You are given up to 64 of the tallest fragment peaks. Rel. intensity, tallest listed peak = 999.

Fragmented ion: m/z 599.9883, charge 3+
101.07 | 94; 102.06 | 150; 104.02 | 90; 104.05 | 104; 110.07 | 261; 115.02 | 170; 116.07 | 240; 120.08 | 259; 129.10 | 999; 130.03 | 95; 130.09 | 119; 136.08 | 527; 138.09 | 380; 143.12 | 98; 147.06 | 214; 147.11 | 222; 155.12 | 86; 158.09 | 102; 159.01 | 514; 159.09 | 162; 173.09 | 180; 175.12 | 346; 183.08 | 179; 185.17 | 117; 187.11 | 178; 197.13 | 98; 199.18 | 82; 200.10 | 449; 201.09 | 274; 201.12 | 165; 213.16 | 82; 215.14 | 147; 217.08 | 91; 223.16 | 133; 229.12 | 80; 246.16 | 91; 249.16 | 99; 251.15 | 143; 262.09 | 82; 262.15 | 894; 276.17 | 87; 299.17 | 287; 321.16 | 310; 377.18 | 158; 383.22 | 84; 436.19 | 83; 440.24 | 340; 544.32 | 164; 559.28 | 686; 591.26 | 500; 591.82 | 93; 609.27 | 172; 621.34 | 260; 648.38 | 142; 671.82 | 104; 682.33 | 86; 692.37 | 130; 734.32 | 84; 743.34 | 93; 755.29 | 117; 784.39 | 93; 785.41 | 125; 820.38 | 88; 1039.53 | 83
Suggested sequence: KTNTAKFDATVEVAFR
P(correct): 60%
Other contenders: -
Precursor neutral mass: 1796.943 Da
Annotation: 175.12: y1, 621.34: y5, 158.09: y1-NH3, 102.06: Imm-E, 120.08: Imm-F

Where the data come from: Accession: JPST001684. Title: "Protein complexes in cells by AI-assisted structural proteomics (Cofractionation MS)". The sample material stems from Bacillus subtilis subsp. subtilis str. 168. Experimental condition: strain: 168. Digestion of the proteins employed trypsin. Instrument = Q Exactive.